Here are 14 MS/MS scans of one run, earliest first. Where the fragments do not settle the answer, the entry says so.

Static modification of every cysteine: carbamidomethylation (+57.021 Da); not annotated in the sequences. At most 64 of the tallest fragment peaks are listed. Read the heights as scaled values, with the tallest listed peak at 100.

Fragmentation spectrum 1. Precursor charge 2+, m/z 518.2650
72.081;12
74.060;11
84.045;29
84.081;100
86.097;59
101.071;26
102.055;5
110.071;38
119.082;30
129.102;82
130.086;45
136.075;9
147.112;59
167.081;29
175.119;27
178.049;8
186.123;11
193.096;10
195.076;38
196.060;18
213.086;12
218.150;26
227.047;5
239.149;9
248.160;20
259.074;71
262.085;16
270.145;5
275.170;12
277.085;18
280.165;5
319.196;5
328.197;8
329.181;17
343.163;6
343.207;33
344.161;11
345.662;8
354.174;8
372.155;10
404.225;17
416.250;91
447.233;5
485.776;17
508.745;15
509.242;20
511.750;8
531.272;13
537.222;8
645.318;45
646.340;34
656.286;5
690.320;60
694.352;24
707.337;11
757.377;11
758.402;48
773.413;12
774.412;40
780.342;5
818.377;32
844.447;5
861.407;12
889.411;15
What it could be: {"VRFDGDQAK": "98%"}
Explained peaks: {"72.081": "V immonium", "84.045": "Q-NH3 immonium", "84.081": "K-NH3 immonium", "101.071": "Q immonium", "129.102": "y1-H2O", "130.086": "y1-NH3", "147.112": "y1", "218.150": "y2", "239.149": "b2-NH3", "328.197": "y3-H2O", "329.181": "y3-NH3", "345.662": "b6(2+)", "690.320": "b6", "780.342": "y7", "818.377": "b7", "889.411": "b8"}
Likely also present: EM[Oxidation]INDPATK [z=2] - y2 248.160, b2 277.085, y3 319.196, y4 416.250, y5 531.272, y6 645.318, y7 758.402

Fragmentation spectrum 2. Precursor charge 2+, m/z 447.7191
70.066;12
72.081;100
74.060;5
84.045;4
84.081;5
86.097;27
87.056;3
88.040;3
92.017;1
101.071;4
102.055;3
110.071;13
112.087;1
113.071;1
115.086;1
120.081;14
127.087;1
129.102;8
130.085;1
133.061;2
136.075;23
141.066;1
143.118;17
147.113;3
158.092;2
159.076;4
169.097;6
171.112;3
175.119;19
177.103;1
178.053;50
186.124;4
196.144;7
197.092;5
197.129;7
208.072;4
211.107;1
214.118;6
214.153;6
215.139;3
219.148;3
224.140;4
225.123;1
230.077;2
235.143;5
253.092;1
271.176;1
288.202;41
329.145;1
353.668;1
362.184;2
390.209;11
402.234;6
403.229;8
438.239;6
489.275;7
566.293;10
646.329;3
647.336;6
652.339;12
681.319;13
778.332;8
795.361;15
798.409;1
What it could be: {"VNDYDIR": "99%"}
Explained peaks: {"72.081": "V immonium", "86.097": "L/I immonium", "87.056": "N immonium", "88.040": "D immonium", "112.087": "R-NH3 immonium", "136.075": "Y immonium", "158.092": "y1-NH3", "175.119": "y1", "186.124": "a2", "197.092": "b2-NH3", "214.118": "b2", "230.077": "internal ND", "271.176": "y2-NH3", "288.202": "y2", "329.145": "b3", "403.229": "y3", "566.293": "y4", "681.319": "y5", "778.332": "y6-NH3", "795.361": "y6"}

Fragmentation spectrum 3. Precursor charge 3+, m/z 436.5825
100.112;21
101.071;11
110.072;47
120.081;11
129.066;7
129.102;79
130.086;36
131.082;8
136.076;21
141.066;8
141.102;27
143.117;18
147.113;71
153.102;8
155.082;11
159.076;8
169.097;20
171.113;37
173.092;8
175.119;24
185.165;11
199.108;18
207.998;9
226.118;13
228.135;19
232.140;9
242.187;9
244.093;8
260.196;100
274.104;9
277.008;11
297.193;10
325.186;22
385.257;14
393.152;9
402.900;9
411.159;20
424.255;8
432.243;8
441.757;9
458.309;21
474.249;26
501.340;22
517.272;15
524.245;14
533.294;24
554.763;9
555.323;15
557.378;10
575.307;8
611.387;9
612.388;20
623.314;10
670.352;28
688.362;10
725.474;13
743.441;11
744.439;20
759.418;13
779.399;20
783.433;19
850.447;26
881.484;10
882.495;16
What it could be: {"TPAGVVLHTGDIK": "99%"}
Explained peaks: {"110.072": "H immonium", "129.102": "y1-H2O", "130.086": "y1-NH3", "147.113": "y1", "171.113": "a2", "199.108": "b2", "226.118": "internal PAG", "228.135": "internal AGV", "242.187": "y2-H2O", "260.196": "y2", "274.104": "internal TGD", "325.186": "internal PAGV", "402.900": "y12(3+)", "411.159": "internal HTGD", "424.255": "internal PAGVV", "432.243": "y4", "441.757": "y8(2+)", "533.294": "y5", "555.323": "y11(2+)", "670.352": "y6", "783.433": "y7", "882.495": "y8"}

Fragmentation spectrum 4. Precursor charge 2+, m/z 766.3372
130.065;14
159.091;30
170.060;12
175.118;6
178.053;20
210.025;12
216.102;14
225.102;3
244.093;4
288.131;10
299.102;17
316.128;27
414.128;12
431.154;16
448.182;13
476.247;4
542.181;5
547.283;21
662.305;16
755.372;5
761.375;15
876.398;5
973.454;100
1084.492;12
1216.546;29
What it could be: {"WEDQPDVDATAER": "99%"}
Explained peaks: {"159.091": "W immonium", "175.118": "y1", "244.093": "internal DQ", "288.131": "a2", "316.128": "b2", "431.154": "b3", "476.247": "y4", "542.181": "b4-NH3", "547.283": "y5", "662.305": "y6", "761.375": "y7", "876.398": "y8", "973.454": "y9", "1084.492": "y10-NH3", "1216.546": "y11"}

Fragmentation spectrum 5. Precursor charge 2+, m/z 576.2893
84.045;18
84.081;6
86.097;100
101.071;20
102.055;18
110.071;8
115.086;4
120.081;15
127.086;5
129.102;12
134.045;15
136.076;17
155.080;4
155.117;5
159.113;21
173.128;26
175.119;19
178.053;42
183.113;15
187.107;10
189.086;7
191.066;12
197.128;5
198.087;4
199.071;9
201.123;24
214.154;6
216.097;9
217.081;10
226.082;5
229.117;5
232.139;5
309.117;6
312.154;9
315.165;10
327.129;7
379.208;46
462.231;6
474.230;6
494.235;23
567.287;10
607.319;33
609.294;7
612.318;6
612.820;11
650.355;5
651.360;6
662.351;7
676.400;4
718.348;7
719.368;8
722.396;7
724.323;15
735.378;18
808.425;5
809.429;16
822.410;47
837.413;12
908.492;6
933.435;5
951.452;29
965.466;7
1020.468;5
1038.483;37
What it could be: {"LSESQLDGFR": "99%"}
Explained peaks: {"84.045": "E-H2O immonium", "86.097": "L/I immonium", "101.071": "Q immonium", "102.055": "E immonium", "120.081": "F immonium", "173.128": "a2", "175.119": "y1", "183.113": "b2-H2O", "189.086": "internal SE-CO", "198.087": "internal SQ-H2O", "199.071": "internal SE-H2O", "201.123": "b2", "216.097": "internal SQ", "217.081": "internal SE", "229.117": "internal LD", "312.154": "b3-H2O", "379.208": "y3", "494.235": "y4", "567.287": "parent-H2O(2+)", "607.319": "y5", "718.348": "y6-NH3", "735.378": "y6", "822.410": "y7", "933.435": "y8-H2O", "951.452": "y8", "1020.468": "y9-H2O", "1038.483": "y9"}

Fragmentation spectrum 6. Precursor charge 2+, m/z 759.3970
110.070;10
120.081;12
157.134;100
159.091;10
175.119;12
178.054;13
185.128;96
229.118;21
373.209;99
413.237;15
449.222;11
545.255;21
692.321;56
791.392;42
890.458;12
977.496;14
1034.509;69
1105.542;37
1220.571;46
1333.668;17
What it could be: {"ALLDAGSVVFGDPEK": "99%"}
Explained peaks: {"120.081": "F immonium", "157.134": "a2", "185.128": "b2", "229.118": "internal LD", "373.209": "y3", "413.237": "b4", "545.255": "y5", "692.321": "y6", "791.392": "y7", "890.458": "y8", "977.496": "y9", "1034.509": "y10", "1105.542": "y11", "1220.571": "y12", "1333.668": "y13"}

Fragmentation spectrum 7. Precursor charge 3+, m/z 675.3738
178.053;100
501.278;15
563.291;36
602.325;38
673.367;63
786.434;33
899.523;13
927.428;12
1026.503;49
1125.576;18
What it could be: {"DGTEKLPADVVLIATGATPR": "90%"}
Explained peaks: {"501.278": "y5", "563.291": "b11(2+)", "602.325": "y6", "673.367": "y7", "786.434": "y8", "899.523": "y9", "927.428": "b9", "1026.503": "b10", "1125.576": "b11"}

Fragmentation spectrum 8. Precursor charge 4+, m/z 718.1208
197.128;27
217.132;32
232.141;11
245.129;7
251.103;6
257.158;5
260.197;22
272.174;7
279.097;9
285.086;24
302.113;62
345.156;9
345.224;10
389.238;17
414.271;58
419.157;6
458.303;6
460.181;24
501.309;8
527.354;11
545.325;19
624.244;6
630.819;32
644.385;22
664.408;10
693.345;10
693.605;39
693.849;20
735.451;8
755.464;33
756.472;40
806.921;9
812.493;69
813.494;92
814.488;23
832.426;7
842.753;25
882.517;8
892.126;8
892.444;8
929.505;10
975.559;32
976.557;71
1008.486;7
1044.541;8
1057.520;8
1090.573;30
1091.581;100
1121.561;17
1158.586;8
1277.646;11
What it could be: {"VPFGGGIGAVEHHSESPESLFAHIPGLK": "90%"}
Explained peaks: {"197.128": "b2", "260.197": "y2", "414.271": "y4", "527.354": "y5", "664.408": "y6", "735.451": "y7", "842.753": "y25(3+)", "882.517": "y8", "1057.520": "y19(2+)", "1121.561": "b12"}
Likely also present: SAWDYGPLGVELK [z=2] - b3 345.156, y3 389.238, b4 460.181, y5 545.325, y7 755.464, y10 1090.573

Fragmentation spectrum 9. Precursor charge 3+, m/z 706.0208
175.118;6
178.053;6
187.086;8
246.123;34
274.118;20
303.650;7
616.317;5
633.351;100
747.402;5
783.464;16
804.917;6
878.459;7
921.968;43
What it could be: {"SWSFDLDPGGRDPVLGIER": "90%"}
Explained peaks: {"175.118": "y1", "246.123": "a2", "274.118": "b2", "633.351": "y12(2+)", "747.402": "y14(2+)", "783.464": "y7", "804.917": "y15(2+)", "878.459": "y16(2+)", "921.968": "y17(2+)"}

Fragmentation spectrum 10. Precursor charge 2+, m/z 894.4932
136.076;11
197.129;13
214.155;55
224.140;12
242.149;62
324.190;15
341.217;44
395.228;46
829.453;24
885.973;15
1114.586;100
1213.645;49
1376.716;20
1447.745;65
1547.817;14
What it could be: {"QLVAYVGLDHFLDGLK": "90%"}
Explained peaks: {"136.076": "Y immonium", "214.155": "a2", "224.140": "b2-H2O", "242.149": "b2", "324.190": "b3-NH3", "341.217": "b3", "395.228": "b4-NH3", "829.453": "y7", "885.973": "parent-NH3(2+)", "1114.586": "y10", "1213.645": "y11", "1376.716": "y12", "1447.745": "y13"}

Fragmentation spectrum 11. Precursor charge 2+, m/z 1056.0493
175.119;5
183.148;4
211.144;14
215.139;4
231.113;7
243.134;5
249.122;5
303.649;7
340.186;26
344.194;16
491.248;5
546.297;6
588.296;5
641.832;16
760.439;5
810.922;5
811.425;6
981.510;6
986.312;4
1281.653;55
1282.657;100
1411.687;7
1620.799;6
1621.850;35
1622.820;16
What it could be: {"FTIEPLEPGFGYTLGNSLR": "90%"}
Explained peaks: {"175.119": "y1", "231.113": "b2-H2O", "249.122": "b2", "340.186": "internal IEP", "344.194": "b3-H2O", "491.248": "b4", "546.297": "y5", "588.296": "b5", "760.439": "y7", "810.922": "y15(2+)", "811.425": "y15(2+) isotope", "1281.653": "y12", "1622.820": "b15"}

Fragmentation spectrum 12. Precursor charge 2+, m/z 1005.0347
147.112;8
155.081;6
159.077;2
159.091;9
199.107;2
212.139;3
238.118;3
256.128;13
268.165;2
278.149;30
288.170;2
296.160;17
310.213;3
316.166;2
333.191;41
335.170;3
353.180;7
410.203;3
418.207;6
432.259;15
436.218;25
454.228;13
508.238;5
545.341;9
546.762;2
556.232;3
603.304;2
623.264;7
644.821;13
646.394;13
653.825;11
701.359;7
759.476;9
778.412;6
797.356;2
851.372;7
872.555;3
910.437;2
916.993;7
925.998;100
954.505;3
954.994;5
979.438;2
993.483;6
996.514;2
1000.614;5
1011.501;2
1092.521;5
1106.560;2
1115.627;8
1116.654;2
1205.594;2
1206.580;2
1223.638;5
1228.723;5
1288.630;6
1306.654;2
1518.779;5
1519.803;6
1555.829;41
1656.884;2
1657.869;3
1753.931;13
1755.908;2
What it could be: {"TGPPTPDDLDQLLTLVWK": "99%"}
Explained peaks: {"147.112": "y1", "155.081": "internal GP", "159.077": "b2", "159.091": "W immonium", "199.107": "internal PT", "238.118": "b3-H2O", "256.128": "b3", "278.149": "internal PPT-H2O", "296.160": "internal PPT", "316.166": "y2-NH3", "333.191": "y2", "335.170": "b4-H2O", "353.180": "b4", "432.259": "y3", "436.218": "b5-H2O", "454.228": "b5", "508.238": "internal PPTPD", "545.341": "y4", "623.264": "internal PPTPDD", "646.394": "y5", "759.476": "y6", "778.412": "y13(2+)", "872.555": "y7", "916.993": "y16-H2O(2+)", "925.998": "y16(2+)", "954.505": "y17(2+)", "996.514": "parent-NH3(2+)", "1000.614": "y8", "1228.723": "y10", "1555.829": "y13", "1656.884": "y14", "1753.931": "y15"}

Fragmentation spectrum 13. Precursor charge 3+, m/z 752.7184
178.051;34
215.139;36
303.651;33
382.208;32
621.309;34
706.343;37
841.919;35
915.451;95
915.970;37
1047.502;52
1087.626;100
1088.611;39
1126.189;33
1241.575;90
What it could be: {"AGQGLFGTLGIGHSDNGADVTLR": "60%", "other": "40%"}
Explained peaks: {"215.139": "internal TL", "706.343": "b15(2+)", "841.919": "y17(2+)", "915.451": "y18(2+)", "1047.502": "y10", "1241.575": "y12"}

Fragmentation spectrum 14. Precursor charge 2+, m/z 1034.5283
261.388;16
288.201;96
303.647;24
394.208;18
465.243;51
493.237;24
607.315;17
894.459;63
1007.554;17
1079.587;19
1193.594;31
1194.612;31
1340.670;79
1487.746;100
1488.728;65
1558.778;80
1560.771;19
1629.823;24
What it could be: {"GNGPIAAFFDALSTVGFDLR": "90%"}
Explained peaks: {"288.201": "y2", "493.237": "b6-NH3", "607.315": "y5", "894.459": "y8", "1007.554": "y9", "1193.594": "y11", "1340.670": "y12", "1487.746": "y13", "1558.778": "y14", "1629.823": "y15"}

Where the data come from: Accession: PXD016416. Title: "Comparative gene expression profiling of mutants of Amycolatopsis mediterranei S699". This sample is of Amycolatopsis mediterranei S699 origin. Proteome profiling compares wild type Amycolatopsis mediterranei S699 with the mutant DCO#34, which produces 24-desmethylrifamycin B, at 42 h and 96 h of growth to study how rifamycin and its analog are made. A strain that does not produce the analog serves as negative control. Peptides were produced with trypsin as the protease. The instrument used was Q Exactive.